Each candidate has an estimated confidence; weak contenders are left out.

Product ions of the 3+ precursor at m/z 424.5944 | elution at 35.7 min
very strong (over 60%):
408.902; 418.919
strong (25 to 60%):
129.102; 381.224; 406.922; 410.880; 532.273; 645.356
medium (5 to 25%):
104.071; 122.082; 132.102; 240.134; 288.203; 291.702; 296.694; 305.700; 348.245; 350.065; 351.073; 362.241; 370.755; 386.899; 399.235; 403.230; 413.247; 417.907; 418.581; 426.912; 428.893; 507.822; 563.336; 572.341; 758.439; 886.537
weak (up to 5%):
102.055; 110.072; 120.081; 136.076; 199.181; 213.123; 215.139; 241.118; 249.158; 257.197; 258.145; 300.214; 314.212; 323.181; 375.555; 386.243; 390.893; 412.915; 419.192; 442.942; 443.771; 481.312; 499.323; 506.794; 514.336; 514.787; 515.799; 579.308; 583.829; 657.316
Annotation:
* 102.06 = imm(E)
* 132.10 = y1
* 240.13 = b2-H2O
* 241.12 = b2-NH3
* 249.16 = b4-NH3^2
* 258.15 = b2
* 288.20 = y2
* 305.70 = b5-NH3^2
* 314.21 = b5^2
* 323.18 = y5^2
* 362.24 = b6-NH3^2
* 370.76 = b6^2
* 386.24 = b3
* 403.23 = y3
* 418.92 = parent-NH3^3
* 443.77 = y7^2
* 499.32 = internal EKKL
* 507.82 = y8^2
* 514.34 = b4
* 532.27 = y4
* 563.34 = y9-H2O^2
* 572.34 = y9^2
* 645.36 = y5
* 758.44 = y6
* 886.54 = y7
Best candidate: KEKKLLEDRI [near certain]
PTMs: none
Mass error: +0.4 ppm
Intensity explained: 41%
Backbone bonds with an ion: 9 of 9
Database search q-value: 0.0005
Source protein: Myosin-9 (MYH9, P35579)
Residues: 992-1001
Protein's organism: Homo sapiens
Observed mass: 1270.761 Da

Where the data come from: Sample: Homo sapiens. Enzyme: none (no digestion step). Spectra from Q Exactive, fragmentation method HCD.